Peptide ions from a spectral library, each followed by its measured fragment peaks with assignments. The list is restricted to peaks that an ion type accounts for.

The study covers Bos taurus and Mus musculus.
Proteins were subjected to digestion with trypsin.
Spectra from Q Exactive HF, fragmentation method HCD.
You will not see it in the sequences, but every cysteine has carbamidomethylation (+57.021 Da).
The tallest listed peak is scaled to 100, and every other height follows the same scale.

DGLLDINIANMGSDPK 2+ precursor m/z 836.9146
  [1274.595,19] "y12"
  [1159.583,12] "y11"
  [1046.487,33] "y10"
  [1029.459,6] "y10-NH3"
  [932.445,18] "y9"
  [854.456,5] "b8"
  [819.365,42] "y8"
  [748.324,18] "y7"
  [634.286,13] "y6"
  [514.251,22] "b5"
  [503.244,18] "y5"
  [496.239,8] "b5-H2O"
  [486.254,9] "a5"
  [456.243,17] "int(LDIN)"
  [446.223,6] "y4"
  [413.215,6] "int(NIAN)"
  [399.223,13] "b4"
  [391.126,14] "int(MGSD)"
  [343.160,14] "int(DIN)"
  [342.202,7] "int(LLD)"
  [317.125,5] "int(ANM)"
  [299.171,5] "int(NIA)"
  [286.139,98] "b3"
  [258.144,30] "a3"
  [246.091,7] "int(NM)"
  [244.165,100] "y2"
  [229.117,10] "int(LD)"
  [228.134,17] "int(IN)"
  [227.174,6] "int(LL)"
  [226.154,19] "y2-H2O"
  [201.123,6] "int(LD-CO)"
  [200.139,10] "int(IN-CO)"
  [173.056,9] "b2"
  [171.113,9] "int(GL)"
  [147.112,11] "y1"
  [129.102,9] "y1-H2O"
How sure: confident

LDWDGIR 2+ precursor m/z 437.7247
  [761.355,5] "y6"
  [646.330,19] "y5"
  [460.250,16] "y4"
  [443.227,3] "y4-NH3"
  [345.224,44] "y3"
  [328.201,3] "y3-NH3"
  [315.155,7] "y5-NH3²⁺"
  [288.202,3] "y2"
  [229.118,10] "b2"
  [201.123,23] "a2"
  [175.119,21] "y1"
  [171.114,4] "int(GI)"
  [159.092,25] "immonium W"
  [158.093,5] "y1-NH3"
  [143.118,8] "int(GI-CO)"
  [88.040,3] "immonium D"
  [86.097,100] "immonium L/I"
How sure: confident

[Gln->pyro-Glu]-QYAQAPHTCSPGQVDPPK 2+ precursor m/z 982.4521
  [1623.687,19] "b15"
  [1606.670,5] "b15-NH3"
  [1605.676,3] "b15-H2O"
  [1508.643,2] "b14"
  [1490.684,1] "y14"
  [1480.672,1] "a14"
  [1419.661,5] "y13"
  [1409.574,5] "b13"
  [1322.604,1] "y12"
  [1281.532,1] "b12"
  [1185.558,5] "y11"
  [1167.562,1] "y11-H2O"
  [1127.457,7] "b10"
  [1109.445,4] "b10-H2O"
  [1084.506,2] "y10"
  [1040.429,4] "b9"
  [1023.397,1] "b9-NH3"
  [1022.414,2] "b9-H2O"
  [924.477,2] "y9"
  [880.396,5] "b8"
  [852.395,2] "a8"
  [837.449,5] "y8"
  [801.376,1] "y15-NH3²⁺"
  [779.344,5] "b7"
  [751.352,2] "a7"
  [710.337,4] "y13²⁺"
  [701.331,2] "y13-H2O²⁺"
  [661.811,1] "y12²⁺"
  [583.231,3] "int(PHTCS)"
  [545.234,7] "b5"
  [497.235,6] "int(PGQVD)"
  [496.196,2] "int(PHTC)"
  [474.199,10] "b4"
  [456.246,2] "y4"
  [438.237,1] "y4-H2O"
  [363.165,6] "int(YAQ)"
  [346.139,8] "b3"
  [341.218,100] "y3"
  [323.209,6] "y3-H2O"
  [318.145,2] "a3"
  [283.141,2] "int(PGQ)"
  [275.102,1] "b2"
  [244.165,32] "y2"
  [239.113,1] "int(HT)"
  [235.119,8] "int(PH)"
  [226.155,6] "y2-H2O"
  [207.124,5] "int(PH-CO)"
  [200.103,6] "int(AQ)"
  [195.113,3] "int(PP)"
  [147.113,6] "y1"
How sure: confident

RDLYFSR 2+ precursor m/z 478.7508
  [800.393,26] "y6"
  [783.377,9] "y6-NH3"
  [782.385,11] "b6"
  [695.347,25] "b5"
  [685.363,37] "y5"
  [678.332,5] "b5-NH3"
  [667.353,18] "y5-H2O"
  [572.280,16] "y4"
  [548.282,43] "b4"
  [531.256,15] "b4-NH3"
  [520.289,15] "a4"
  [470.238,100] "parent-NH3²⁺"
  [469.748,26] "parent-H2O²⁺"
  [409.222,16] "y3"
  [392.191,13] "y3-NH3"
  [385.220,13] "b3"
  [277.154,7] "int(LY)"
  [272.135,31] "b2"
  [262.150,11] "y2"
  [255.108,20] "b2-NH3"
  [249.160,5] "int(LY-CO)"
  [245.125,28] "y2-NH3"
  [235.107,6] "int(FS)"
  [175.119,95] "y1"
  [158.092,29] "y1-NH3"
  [157.109,15] "y1-H2O"
  [136.076,27] "immonium Y"
  [120.081,81] "immonium F"
  [112.087,33] "immonium R-NH3"
  [86.097,38] "immonium L/I"
How sure: confident

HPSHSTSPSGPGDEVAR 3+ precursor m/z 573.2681
  [984.478,68] "y10"
  [887.418,100] "y9"
  [869.412,23] "y9-H2O"
  [800.396,82] "y8"
  [743.367,98] "y7"
  [734.321,31] "b7"
  [716.311,36] "b7-H2O"
  [646.315,89] "y6"
  [492.740,36] "y10²⁺"
  [474.266,55] "y4"
  [409.181,16] "int(PSHS)"
  [372.188,65] "y7²⁺"
  [358.663,20] "b7-H2O²⁺"
  [345.224,17] "y3"
  [315.144,28] "b6-H2O²⁺"
  [270.110,19] "int(PGD)"
  [246.156,23] "y2"
  [235.119,48] "b2"
  [185.092,25] "int(PS)"
  [175.119,48] "y1"
  [157.097,22] "int(PS-CO)"
How sure: confident

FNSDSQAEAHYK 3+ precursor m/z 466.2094
  [829.383,6] "y7-NH3"
  [718.351,18] "y6"
  [647.315,12] "y5"
  [518.271,17] "y4"
  [447.233,7] "y3"
  [310.175,11] "y2"
  [301.129,7] "int(HY)"
  [262.117,10] "b2"
  [245.092,7] "b2-NH3"
  [209.103,8] "int(AH)"
  [203.066,9] "int(SD)"
  [185.055,6] "int(SD-H2O)"
  [147.113,11] "y1"
  [130.087,9] "y1-NH3"
  [129.102,23] "y1-H2O"
  [120.081,100] "immonium F"
  [110.071,26] "immonium H"
  [102.056,8] "immonium E"
How sure: confident